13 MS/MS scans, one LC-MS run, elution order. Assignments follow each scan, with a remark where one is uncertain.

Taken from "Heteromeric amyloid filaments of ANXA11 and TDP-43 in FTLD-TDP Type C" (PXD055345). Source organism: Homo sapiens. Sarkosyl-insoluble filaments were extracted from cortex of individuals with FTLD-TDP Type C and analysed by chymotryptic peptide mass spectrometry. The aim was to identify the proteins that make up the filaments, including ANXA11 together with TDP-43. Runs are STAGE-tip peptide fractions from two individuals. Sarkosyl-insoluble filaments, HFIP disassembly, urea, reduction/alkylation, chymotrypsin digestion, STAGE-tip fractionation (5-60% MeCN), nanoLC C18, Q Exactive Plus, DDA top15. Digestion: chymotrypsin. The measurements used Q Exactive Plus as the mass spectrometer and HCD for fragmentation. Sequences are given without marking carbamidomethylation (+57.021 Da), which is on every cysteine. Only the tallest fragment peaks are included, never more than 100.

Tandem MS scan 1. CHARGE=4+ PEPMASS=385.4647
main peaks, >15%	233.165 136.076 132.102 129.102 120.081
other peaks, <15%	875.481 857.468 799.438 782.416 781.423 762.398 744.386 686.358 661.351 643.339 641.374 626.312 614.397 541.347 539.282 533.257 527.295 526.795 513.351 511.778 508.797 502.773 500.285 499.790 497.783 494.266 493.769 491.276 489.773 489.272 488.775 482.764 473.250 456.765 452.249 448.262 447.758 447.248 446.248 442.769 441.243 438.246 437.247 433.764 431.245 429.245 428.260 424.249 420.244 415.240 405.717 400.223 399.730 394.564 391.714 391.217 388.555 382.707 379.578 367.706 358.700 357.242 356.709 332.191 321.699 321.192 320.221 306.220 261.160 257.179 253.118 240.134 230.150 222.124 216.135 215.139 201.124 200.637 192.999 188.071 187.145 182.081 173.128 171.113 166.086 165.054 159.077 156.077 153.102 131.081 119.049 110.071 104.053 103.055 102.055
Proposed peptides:
1. KQRVEASISKASSF selected as M+1, 99%
Mods: none | Bonds covered: 7 of 13 | Organism: Homo sapiens
Ion assignments: 166.086 = y1, 253.118 = y2, 539.282 = y5, 626.312 = y6, 641.374 = b5, 321.192 = b5 2+, 356.709 = b6 2+, 799.438 = b7, 400.223 = b7 2+, 456.765 = b8 2+, 500.285 = b9 2+, 429.245 = b12 3+, 240.134 = b2-NH3, 120.081 = b2-H2O 2+, 781.423 = b7-H2O, 782.416 = b7-NH3, 391.217 = b7-H2O 2+, 391.714 = b7-NH3 2+, 447.758 = b8-H2O 2+, 491.276 = b9-H2O 2+, 102.055 = imm. E, 448.262 = b8-H2O 2+ isotope

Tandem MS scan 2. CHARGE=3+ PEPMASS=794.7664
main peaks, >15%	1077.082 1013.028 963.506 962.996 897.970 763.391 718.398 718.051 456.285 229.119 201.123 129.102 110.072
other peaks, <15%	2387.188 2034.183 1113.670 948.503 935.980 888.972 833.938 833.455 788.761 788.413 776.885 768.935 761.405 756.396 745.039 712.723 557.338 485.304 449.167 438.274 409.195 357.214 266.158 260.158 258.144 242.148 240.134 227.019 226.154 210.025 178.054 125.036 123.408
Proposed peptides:
1. VEKVMQEQGTHPKFQKPKQL selected as M+2, 65%
2. VEKVMQ[Deamidated]EQGTHPKFQKPKQL selected as M+1, 25%
Deamidation and a 13C precursor both add about 1 Da.
Organism: Homo sapiens
Ion assignments for the first candidate: 260.158 = y2, 485.304 = y4, 1113.670 = y9, 557.338 = y9 2+, 768.935 = y13 2+, 833.455 = y14 2+, 962.996 = y16 2+, 229.119 = b2, 357.214 = b3, 456.285 = b4, 948.503 = b16 2+, 242.148 = y2-H2O, 888.972 = y15-NH3 2+, 438.274 = b4-H2O, 201.123 = a2, 788.413 = p-NH3 3+, 110.072 = imm. H, 963.506 = y16 2+ isotope

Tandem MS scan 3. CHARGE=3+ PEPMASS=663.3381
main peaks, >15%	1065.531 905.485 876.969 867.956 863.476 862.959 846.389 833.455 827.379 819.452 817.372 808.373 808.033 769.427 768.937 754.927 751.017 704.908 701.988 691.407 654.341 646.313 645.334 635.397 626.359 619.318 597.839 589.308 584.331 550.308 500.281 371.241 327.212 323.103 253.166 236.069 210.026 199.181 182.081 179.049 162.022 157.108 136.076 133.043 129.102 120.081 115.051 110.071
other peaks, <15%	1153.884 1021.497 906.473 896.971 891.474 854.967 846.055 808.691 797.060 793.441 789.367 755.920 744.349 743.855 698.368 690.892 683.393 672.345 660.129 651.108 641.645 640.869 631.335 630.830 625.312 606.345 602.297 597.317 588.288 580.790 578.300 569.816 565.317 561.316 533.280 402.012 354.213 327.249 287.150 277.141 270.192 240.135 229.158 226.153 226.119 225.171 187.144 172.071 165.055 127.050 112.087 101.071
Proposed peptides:
1. IIGRGGEQISRIQQESGC, 90%
Mods: only the fixed ones | Bonds covered: 8 of 17 | Organism: Homo sapiens
Ion assignments: 179.049 = y1, 236.069 = y2, 323.103 = y3, 683.393 = b7, 584.331 = b11 2+, 640.869 = b12 2+, 704.908 = b13 2+, 768.937 = b14 2+, 833.455 = b15 2+, 876.969 = b16 2+, 905.485 = b17 2+, 793.441 = b8-H2O, 867.956 = b16-H2O 2+, 896.971 = b17-NH3 2+, 199.181 = a2, 327.212 = internal IGR, 101.071 = imm. Q, 112.087 = imm. R-NH3, 133.043 = imm. C(cam)

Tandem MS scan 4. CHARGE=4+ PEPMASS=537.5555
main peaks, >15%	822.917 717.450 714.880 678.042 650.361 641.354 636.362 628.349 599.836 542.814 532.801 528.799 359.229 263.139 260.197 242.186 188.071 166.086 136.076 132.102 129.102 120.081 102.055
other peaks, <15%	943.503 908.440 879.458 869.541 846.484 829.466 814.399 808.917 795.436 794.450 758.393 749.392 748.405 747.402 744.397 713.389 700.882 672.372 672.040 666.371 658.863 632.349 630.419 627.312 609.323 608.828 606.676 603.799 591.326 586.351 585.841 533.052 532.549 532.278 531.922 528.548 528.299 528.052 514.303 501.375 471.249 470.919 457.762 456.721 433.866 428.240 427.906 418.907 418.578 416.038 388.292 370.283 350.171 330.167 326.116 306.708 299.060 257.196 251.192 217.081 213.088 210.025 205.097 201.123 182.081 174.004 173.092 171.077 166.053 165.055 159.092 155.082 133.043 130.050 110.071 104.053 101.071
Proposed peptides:
1. ATTRIRSQIGNTESELKKL selected as M+2, 99%
Mods: none | Bonds covered: 12 of 18 | Organism: Homo sapiens
Ion assignments: 132.102 = y1, 260.197 = y2, 388.292 = y3, 501.375 = y4, 251.192 = y4 2+, 630.419 = y5, 717.450 = y6, 359.229 = y6 2+, 846.484 = y7, 173.092 = b2, 457.762 = b8 2+, 514.303 = b9 2+, 542.814 = b10 2+, 599.836 = b11 2+, 650.361 = b12 2+, 714.880 = b13 2+, 758.393 = b14 2+, 822.917 = b15 2+, 879.458 = b16 2+, 943.503 = b17 2+, 672.040 = b18 3+, 242.186 = y2-H2O, 370.283 = y3-H2O, 306.708 = y5-H2O 2+, 829.466 = y7-NH3, 155.082 = b2-H2O, 591.326 = b11-NH3 2+, 641.354 = b12-H2O 2+, 749.392 = b14-H2O 2+, 814.399 = b15-NH3 2+, 532.549 = p-H2O 4+, 532.801 = p-NH3 4+, 330.167 = internal SEL, 101.071 = imm. Q, 102.055 = imm. E, 533.052 = p-NH3 4+ isotope, 672.372 = b18 3+ isotope

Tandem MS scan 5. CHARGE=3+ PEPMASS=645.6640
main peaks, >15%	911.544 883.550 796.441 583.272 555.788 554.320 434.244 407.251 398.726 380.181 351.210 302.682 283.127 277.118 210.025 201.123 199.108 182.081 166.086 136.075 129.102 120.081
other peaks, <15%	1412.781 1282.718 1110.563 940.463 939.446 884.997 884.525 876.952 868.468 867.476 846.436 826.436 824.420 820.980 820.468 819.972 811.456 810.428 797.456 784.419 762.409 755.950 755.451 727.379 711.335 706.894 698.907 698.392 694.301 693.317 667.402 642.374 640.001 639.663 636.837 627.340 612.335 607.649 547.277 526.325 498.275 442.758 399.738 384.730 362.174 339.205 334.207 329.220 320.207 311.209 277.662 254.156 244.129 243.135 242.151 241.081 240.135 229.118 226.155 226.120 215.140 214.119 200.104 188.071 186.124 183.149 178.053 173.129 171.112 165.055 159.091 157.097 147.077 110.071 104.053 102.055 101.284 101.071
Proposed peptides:
1. RIHFIEAQDLQGKDTY selected as M+1, 99%
Mods: none | Bonds covered: 11 of 15 | Organism: Homo sapiens
Ion assignments: 182.081 = y1, 283.127 = y2, 583.272 = y5, 711.335 = y6, 824.420 = y7, 939.446 = y8, 407.251 = b3, 554.320 = b4, 277.662 = b4 2+, 667.402 = b5, 334.207 = b5 2+, 796.441 = b6, 398.726 = b6 2+, 867.476 = b7, 434.244 = b7 2+, 498.275 = b8 2+, 1110.563 = b9, 555.788 = b9 2+, 612.335 = b10 2+, 826.436 = b14 2+, 876.952 = b15 2+, 693.317 = y6-H2O, 694.301 = y6-NH3, 547.277 = b9-NH3 2+, 526.325 = a4, 639.663 = p-NH3 3+, 101.071 = imm. Q, 102.055 = imm. E, 110.071 = imm. H, 120.081 = imm. F, 136.075 = imm. Y, 640.001 = p-NH3 3+ isotope

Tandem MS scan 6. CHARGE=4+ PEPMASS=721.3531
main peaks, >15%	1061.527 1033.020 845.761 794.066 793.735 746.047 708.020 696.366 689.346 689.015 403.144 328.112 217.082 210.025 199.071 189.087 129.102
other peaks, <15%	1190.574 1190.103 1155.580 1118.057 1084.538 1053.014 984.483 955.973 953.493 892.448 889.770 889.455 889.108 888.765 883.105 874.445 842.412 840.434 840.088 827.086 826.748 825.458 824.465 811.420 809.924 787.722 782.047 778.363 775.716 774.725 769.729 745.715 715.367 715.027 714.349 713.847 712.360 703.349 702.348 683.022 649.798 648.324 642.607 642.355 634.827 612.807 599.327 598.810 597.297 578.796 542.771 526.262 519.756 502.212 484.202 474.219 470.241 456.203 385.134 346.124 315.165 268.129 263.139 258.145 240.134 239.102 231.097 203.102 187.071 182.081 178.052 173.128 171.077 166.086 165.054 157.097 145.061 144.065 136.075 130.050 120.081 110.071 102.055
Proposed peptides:
1. DTEGVGSLGPGYEGRHIAMEKVASRTY selected as M+2, 99%
Mods: none | Bonds covered: 21 of 26 | Organism: Homo sapiens
Ion assignments: 182.081 = y1, 526.262 = y4, 597.297 = y5, 696.366 = y6, 824.465 = y7, 953.493 = y8, 1084.538 = y9, 542.771 = y9 2+, 1155.580 = y10, 634.827 = y11 2+, 809.924 = y14 2+, 874.445 = y15 2+, 955.973 = y16 2+, 984.483 = y17 2+, 1033.020 = y18 2+, 689.015 = y18 3+, 1061.527 = y19 2+, 708.020 = y19 3+, 1118.057 = y20 2+, 745.715 = y20 3+, 774.725 = y21 3+, 1190.103 = y22 2+, 793.735 = y22 3+, 826.748 = y23 3+, 845.761 = y24 3+, 888.765 = y25 3+, 217.082 = b2, 346.124 = b3, 403.144 = b4, 502.212 = b5, 1053.014 = y19-NH3 2+, 199.071 = b2-H2O, 328.112 = b3-H2O, 385.134 = b4-H2O, 484.202 = b5-H2O, 189.087 = a2, 474.219 = a5, 129.102 = internal GV-CO, 145.061 = internal GS, 157.097 = internal GV, 187.071 = internal EG, 203.102 = internal TE-CO, 231.097 = internal TE, 240.134 = internal EK-H2O, 258.145 = internal EK, 315.165 = internal GSLG, 102.055 = imm. E, 110.071 = imm. H, 136.075 = imm. Y, 689.346 = y18 3+ isotope, 746.047 = y20 3+ isotope, 794.066 = y22 3+ isotope, 827.086 = y23 3+ isotope, 889.108 = y25 3+ isotope

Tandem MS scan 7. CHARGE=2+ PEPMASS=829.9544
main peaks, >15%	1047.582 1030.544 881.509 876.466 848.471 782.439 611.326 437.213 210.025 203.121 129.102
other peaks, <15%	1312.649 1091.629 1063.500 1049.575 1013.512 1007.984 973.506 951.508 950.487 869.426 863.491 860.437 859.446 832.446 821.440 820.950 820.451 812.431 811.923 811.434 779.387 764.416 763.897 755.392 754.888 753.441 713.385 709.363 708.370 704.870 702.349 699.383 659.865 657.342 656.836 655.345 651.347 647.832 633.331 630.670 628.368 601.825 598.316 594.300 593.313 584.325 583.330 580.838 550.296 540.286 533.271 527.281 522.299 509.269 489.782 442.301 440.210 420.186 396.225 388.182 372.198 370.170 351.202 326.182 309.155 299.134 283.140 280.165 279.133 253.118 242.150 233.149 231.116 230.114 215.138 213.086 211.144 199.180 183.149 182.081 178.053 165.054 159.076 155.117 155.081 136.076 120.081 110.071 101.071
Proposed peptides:
1. QSRPAAPPAPGPGQLTL selected as M+1, 99%
Mods: none | Bonds covered: 10 of 16 | Organism: Homo sapiens
Ion assignments: 233.149 = y2, 628.368 = y6, 782.439 = y8, 1047.582 = y11, 372.198 = b3, 540.286 = b5, 611.326 = b6, 708.370 = b7, 876.466 = b9, 973.506 = b10, 1030.544 = b11, 656.836 = b14 2+, 713.385 = b15 2+, 763.897 = b16 2+, 215.138 = y2-H2O, 764.416 = y8-H2O, 593.313 = b6-H2O, 594.300 = b6-NH3, 859.446 = b9-NH3, 1013.512 = b11-NH3, 647.832 = b14-H2O 2+, 704.870 = b15-NH3 2+, 754.888 = b16-H2O 2+, 755.392 = b16-NH3 2+, 101.071 = a1, 583.330 = a6, 848.471 = a9, 820.451 = p-H2O 2+, 820.950 = p-NH3 2+, 155.081 = internal PG, 242.150 = internal QL, 283.140 = internal PGQ, 309.155 = internal PGPG, 396.225 = internal PGQL, 437.213 = internal PGPGQ, 550.296 = internal PGPGQL, 657.342 = b14 2+ isotope

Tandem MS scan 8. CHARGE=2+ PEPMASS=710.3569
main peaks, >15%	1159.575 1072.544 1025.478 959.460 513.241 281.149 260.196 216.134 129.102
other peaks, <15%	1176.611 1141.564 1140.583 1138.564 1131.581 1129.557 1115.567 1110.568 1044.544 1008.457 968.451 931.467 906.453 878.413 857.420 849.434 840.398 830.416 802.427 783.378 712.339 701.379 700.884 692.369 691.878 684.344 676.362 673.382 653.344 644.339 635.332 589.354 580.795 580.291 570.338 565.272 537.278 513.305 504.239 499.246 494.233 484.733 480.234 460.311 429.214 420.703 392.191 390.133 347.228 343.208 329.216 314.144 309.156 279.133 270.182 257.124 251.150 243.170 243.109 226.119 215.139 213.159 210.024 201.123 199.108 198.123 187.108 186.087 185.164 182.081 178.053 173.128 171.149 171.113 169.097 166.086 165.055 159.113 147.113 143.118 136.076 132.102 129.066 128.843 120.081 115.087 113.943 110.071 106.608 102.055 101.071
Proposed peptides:
1. LHGDAAFAGQGIVY selected as M+1, 99%
Mods: none | Bonds covered: 10 of 13 | Organism: Homo sapiens
Ion assignments: 182.081 = y1, 281.149 = y2, 251.150 = b2, 494.233 = b5, 565.272 = b6, 712.339 = b7, 783.378 = b8, 392.191 = b8 2+, 840.398 = b9, 420.703 = b9 2+, 968.451 = b10, 484.733 = b10 2+, 1025.478 = b11, 513.241 = b11 2+, 1138.564 = b12, 1008.457 = b11-NH3, 504.239 = b11-H2O 2+, 537.278 = a6, 684.344 = a7, 1110.568 = a12, 243.109 = internal GQG, 257.124 = internal AGQ, 270.182 = internal GIV, 314.144 = internal AGQG, 101.071 = imm. Q, 110.071 = imm. H, 120.081 = imm. F, 136.076 = imm. Y

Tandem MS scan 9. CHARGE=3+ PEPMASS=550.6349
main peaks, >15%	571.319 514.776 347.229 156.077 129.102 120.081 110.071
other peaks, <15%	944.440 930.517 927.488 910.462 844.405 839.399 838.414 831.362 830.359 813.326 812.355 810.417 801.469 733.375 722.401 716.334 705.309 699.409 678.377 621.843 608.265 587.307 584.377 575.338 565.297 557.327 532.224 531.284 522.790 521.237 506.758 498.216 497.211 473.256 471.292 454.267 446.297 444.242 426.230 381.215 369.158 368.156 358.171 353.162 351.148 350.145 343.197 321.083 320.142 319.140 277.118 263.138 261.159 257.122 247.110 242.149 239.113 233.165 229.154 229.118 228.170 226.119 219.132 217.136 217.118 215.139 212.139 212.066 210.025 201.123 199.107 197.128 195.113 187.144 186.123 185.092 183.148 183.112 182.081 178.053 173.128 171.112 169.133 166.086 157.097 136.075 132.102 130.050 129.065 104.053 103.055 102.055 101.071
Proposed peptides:
1. KTLQLDNNFEVKSL selected as M+1, 99%
Mods: none | Bonds covered: 9 of 13 | Organism: Homo sapiens
Ion assignments: 132.102 = y1, 219.132 = y2, 347.229 = y3, 446.297 = y4, 575.338 = y5, 722.401 = y6, 471.292 = b4, 584.377 = b5, 699.409 = b6, 927.488 = b8, 201.123 = y2-H2O, 215.139 = y4-NH3 2+, 557.327 = y5-H2O, 212.139 = b2-H2O, 454.267 = b4-NH3, 910.462 = b8-NH3, 343.197 = internal TLQ, 444.242 = internal EVKS, 101.071 = imm. Q, 102.055 = imm. E, 120.081 = imm. F

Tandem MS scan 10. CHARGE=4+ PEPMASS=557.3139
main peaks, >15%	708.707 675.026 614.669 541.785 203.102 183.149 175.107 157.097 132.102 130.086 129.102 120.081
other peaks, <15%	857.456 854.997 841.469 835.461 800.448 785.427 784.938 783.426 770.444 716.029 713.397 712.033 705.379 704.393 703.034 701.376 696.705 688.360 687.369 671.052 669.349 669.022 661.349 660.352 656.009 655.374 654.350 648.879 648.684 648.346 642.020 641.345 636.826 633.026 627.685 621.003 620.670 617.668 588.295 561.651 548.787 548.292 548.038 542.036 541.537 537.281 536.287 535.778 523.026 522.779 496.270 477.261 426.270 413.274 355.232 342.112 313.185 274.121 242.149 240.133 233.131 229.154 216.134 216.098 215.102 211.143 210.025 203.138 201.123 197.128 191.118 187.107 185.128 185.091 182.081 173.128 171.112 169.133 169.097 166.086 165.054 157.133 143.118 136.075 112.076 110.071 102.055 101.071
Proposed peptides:
1. VDSSKAVIETADRAKLQPIAL selected as M+1, 75%
2. VDSSKAVIETADRAKLQ[Deamidated]PIAL, 15%
Deamidation and a 13C precursor both add about 1 Da.
Organism: Homo sapiens
Ion assignments for the first candidate: 132.102 = y1, 203.138 = y2, 413.274 = y4, 648.879 = y12 2+, 713.397 = y13 2+, 854.997 = y16 2+, 671.052 = y19 3+, 215.102 = b2, 588.295 = b6, 687.369 = b7, 800.448 = b8, 185.128 = y2-H2O, 704.393 = y13-H2O 2+, 669.349 = b7-H2O, 783.426 = b8-NH3, 187.107 = a2, 101.071 = imm. Q, 102.055 = imm. E

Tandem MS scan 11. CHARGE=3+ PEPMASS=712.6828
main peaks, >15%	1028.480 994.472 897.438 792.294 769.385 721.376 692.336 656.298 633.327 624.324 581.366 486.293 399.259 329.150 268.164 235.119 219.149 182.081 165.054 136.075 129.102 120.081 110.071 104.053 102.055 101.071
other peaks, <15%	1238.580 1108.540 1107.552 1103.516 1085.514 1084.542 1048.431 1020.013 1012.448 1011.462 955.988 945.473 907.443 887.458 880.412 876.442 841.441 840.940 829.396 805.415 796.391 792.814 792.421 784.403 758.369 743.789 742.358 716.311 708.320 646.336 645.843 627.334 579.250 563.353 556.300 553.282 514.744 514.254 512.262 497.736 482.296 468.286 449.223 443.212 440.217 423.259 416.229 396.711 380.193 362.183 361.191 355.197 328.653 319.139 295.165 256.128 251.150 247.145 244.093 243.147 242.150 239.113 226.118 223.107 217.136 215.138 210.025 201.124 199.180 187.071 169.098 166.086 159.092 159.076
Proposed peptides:
1. KNSPNDLQMLSDAPAHHLF selected as M+1, 99%
Mods: none | Bonds covered: 13 of 18 | Organism: Homo sapiens
Ion assignments: 166.086 = y1, 416.229 = y3, 553.282 = y4, 624.324 = y5, 721.376 = y6, 361.191 = y6 2+, 792.421 = y7, 396.711 = y7 2+, 907.443 = y8, 994.472 = y9, 497.736 = y9 2+, 1107.552 = y10, 243.147 = b2, 656.298 = b6, 328.653 = b6 2+, 769.385 = b7, 897.438 = b8, 449.223 = b8 2+, 1028.480 = b9, 514.744 = b9 2+, 226.118 = b2-NH3, 880.412 = b8-NH3, 440.217 = b8-H2O 2+, 1011.462 = b9-NH3, 443.212 = internal PAHH, 556.300 = internal PAHHL, 101.071 = imm. Q, 104.053 = imm. M, 110.071 = imm. H, 120.081 = imm. F

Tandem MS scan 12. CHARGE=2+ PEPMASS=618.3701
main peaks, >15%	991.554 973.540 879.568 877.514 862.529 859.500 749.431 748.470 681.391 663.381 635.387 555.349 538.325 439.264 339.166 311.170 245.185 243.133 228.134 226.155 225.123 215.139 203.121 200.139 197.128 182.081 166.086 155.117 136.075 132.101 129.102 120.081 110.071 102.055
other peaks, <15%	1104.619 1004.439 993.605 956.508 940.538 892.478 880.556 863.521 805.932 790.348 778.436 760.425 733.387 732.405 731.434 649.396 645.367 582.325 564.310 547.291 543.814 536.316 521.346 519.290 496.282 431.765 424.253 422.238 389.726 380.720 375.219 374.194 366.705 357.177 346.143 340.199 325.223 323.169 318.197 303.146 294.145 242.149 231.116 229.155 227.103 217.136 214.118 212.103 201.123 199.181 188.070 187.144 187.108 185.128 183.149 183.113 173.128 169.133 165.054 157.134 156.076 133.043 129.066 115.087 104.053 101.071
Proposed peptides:
1. EINPKVPVNLL, 99%
Mods: none | Bonds covered: 8 of 10 | Organism: Homo sapiens
Ion assignments: 132.101 = y1, 245.185 = y2, 555.349 = y5, 879.568 = y8, 993.605 = y9, 243.133 = b2, 357.177 = b3, 582.325 = b5, 681.391 = b6, 778.436 = b7, 389.726 = b7 2+, 877.514 = b8, 439.264 = b8 2+, 991.554 = b9, 496.282 = b9 2+, 538.325 = y5-NH3, 862.529 = y8-NH3, 225.123 = b2-H2O, 339.166 = b3-H2O, 564.310 = b5-H2O, 663.381 = b6-H2O, 760.425 = b7-H2O, 380.720 = b7-H2O 2+, 859.500 = b8-H2O, 973.540 = b9-H2O, 543.814 = b10-H2O 2+, 102.055 = a1, 215.139 = a2, 169.133 = internal VP-CO, 197.128 = internal VP, 200.139 = internal IN-CO, 212.103 = internal NP, 214.118 = internal VN, 226.155 = internal PK, 228.134 = internal IN, 311.170 = internal PVN, 325.223 = internal PKV, 340.199 = internal NPK, 424.253 = internal PVNL, 521.346 = internal PKVPV, 635.387 = internal PKVPVN

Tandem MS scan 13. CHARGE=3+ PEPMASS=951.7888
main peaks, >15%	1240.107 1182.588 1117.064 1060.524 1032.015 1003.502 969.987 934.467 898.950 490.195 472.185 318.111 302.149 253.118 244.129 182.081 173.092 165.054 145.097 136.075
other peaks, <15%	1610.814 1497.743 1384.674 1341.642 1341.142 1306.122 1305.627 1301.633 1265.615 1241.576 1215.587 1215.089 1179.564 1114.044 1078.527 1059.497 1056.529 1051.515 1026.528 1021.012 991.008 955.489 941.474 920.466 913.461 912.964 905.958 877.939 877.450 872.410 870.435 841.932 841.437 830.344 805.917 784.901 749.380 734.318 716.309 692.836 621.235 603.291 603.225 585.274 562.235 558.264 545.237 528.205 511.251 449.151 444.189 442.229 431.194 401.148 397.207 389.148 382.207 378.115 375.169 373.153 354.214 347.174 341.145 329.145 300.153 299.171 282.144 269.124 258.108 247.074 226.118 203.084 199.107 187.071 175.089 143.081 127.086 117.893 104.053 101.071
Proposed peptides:
1. TAAMDMLGGPGIESQCRKVDIIADAAY, 90%
Mods: only the fixed ones | Bonds covered: 12 of 26 | Organism: Homo sapiens
Ion assignments: 182.081 = y1, 253.118 = y2, 1003.502 = y18 2+, 1032.015 = y19 2+, 1060.524 = y20 2+, 1117.064 = y21 2+, 1182.588 = y22 2+, 1240.107 = y23 2+, 1305.627 = y24 2+, 1341.142 = y25 2+, 173.092 = b2, 244.129 = b3, 375.169 = b4, 490.195 = b5, 621.235 = b6, 734.318 = b7, 1059.497 = b20 2+, 1265.615 = b24 2+, 1051.515 = y20-H2O 2+, 226.118 = b3-H2O, 472.185 = b5-H2O, 603.225 = b6-H2O, 716.309 = b7-H2O, 830.344 = b9-H2O, 145.097 = a2, 347.174 = a4, 143.081 = internal AA, 175.089 = internal AM-CO, 187.071 = internal AD, 203.084 = internal AM, 247.074 = internal MD, 258.108 = internal ADA, 269.124 = internal GGPG, 282.144 = internal GIE-H2O, 300.153 = internal GIE, 318.111 = internal AMD, 329.145 = internal ADAA, 378.115 = internal MDM, 389.148 = internal AAMD, 397.207 = internal PGIE, 449.151 = internal AMDM, 101.071 = imm. Q, 104.053 = imm. M, 136.075 = imm. Y, 1306.122 = y24 2+ isotope, 1341.642 = y25 2+ isotope